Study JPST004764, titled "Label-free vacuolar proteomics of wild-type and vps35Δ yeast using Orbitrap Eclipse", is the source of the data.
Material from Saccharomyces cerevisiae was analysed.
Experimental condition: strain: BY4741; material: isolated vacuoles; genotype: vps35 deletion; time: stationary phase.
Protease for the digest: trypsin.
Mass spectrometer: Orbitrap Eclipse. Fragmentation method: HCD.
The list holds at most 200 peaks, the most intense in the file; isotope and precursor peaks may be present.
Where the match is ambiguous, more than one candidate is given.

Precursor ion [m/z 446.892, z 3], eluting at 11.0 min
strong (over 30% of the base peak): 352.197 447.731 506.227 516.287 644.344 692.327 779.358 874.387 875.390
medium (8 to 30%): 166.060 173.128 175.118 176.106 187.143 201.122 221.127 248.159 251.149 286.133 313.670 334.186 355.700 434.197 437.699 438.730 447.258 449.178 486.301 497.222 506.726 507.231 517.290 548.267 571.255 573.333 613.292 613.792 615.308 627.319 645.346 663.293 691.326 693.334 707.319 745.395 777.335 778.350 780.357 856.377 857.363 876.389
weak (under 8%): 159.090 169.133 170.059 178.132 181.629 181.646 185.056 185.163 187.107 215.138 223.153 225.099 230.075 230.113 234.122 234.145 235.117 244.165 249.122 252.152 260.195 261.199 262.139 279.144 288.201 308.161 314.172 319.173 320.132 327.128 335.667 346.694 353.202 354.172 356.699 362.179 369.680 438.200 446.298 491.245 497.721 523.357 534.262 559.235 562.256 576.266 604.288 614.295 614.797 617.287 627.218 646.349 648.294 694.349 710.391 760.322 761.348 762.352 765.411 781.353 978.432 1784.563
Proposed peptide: ITIHPNDGNETK, near certain
Mods: none; Matched intensity: 36%; Bonds covered: 9 of 11; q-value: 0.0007; Source protein: GTP-binding protein YPT52 (YPT52, P36018); Residues whose order the peaks leave open: N9-E10, T11-K12
Fragment annotation: 874.387 = y8, 875.390 = y8 13C, 352.197 = internal TIH, 506.227 = y9(2+), 506.726 = y9(2+) 13C, 187.143 = a2, 613.292 = y11(2+), 248.159 = y2, 437.699 = y8(2+), 548.267 = y5, 777.335 = y7, 876.389 = y8 13C2, 613.792 = y11(2+) 13C, 497.222 = y9-H2O(2+), 857.363 = y8-NH3, 334.186 = internal TIH-H2O, 856.377 = y8-H2O, 663.293 = y6, 507.231 = y9(2+) 13C2, 215.138 = b2, 614.295 = y11(2+) 13C2, 491.245 = y4, 438.200 = y8(2+) 13C, 497.721 = y9-H2O(2+) 13C, 353.202 = internal TIH 13C, 604.288 = y11-H2O(2+), 327.128 = internal PND, 614.797 = y11(2+) 13C3